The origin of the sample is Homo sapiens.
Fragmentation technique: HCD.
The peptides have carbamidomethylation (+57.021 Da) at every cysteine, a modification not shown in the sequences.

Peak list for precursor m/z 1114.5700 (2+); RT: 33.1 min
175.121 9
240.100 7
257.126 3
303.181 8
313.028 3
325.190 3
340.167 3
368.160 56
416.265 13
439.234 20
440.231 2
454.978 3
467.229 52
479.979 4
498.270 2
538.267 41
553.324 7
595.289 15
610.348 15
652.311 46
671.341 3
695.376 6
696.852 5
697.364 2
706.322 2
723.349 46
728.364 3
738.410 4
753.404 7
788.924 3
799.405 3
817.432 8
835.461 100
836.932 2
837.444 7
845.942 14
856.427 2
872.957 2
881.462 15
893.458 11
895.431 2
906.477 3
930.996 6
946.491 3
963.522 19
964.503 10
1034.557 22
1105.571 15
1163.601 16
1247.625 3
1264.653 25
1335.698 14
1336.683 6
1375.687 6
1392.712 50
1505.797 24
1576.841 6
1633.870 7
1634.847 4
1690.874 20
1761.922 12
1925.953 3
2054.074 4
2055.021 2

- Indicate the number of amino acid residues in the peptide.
  22 amino acid residues.

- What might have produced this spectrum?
  (pyro)-QQQVAGGALGATEAQPQGHLQR (confident, 99%)

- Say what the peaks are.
  175.121 is y1 | 240.100 is b2 | 257.126 is int QQ | 303.181 is y2 | 340.167 is a3 | 368.160 is b3 | 416.265 is y3 | 439.234 is a4 | 467.229 is b4 | 538.267 is b5 | 553.324 is y4 | 595.289 is b6 | 610.348 is y5 | 652.311 is b7 | 706.322 is b8-NH3 | 723.349 is b8 | 738.410 is y6 | 753.404 is y14++ | 788.924 is y15++ | 817.432 is y16++ | 835.461 is y7 | 836.932 is y17-H2O++ | 845.942 is y17++ | 872.957 is y18-NH3++ | 881.462 is y18++ | 893.458 is b10 | 930.996 is y19++ | 946.491 is b11-H2O | 963.522 is y8 | 964.503 is b11 | 1034.557 is y9 | 1105.571 is precursor-H2O++ | 1163.601 is y10 | 1264.653 is y11 | 1335.698 is y12 | 1392.712 is y13 | 1505.797 is y14 | 1576.841 is y15 | 1633.870 is y16 | 1690.874 is y17 | 1761.922 is y18 | 1925.953 is b20

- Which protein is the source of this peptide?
  Class A basic helix-loop-helix protein 15 (BHLHA15, Q7RTS1), residues 156 to 177.

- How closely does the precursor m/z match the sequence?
  m/z calculated: 1114.5620. Resulting error: +7.2 ppm.